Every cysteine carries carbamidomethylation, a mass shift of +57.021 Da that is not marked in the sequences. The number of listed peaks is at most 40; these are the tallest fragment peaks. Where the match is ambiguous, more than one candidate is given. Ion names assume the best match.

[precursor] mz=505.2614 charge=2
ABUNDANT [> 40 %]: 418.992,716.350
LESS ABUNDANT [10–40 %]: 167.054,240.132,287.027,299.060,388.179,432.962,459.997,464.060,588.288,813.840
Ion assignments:
388.179: b3
588.288: b5
716.350: b6
Top hit: RCASIQKF - 60%

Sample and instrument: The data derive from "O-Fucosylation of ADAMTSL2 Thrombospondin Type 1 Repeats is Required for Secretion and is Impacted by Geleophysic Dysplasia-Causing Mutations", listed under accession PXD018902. The biological source of the sample is Mus musculus. Sample details: strain: HEK293T (expression host); material: purified recombinant ADAMTSL2-Myc-6xHis protein. Protein digestion was performed with chymotrypsin. Instrument and fragmentation method: Q Exactive, HCD.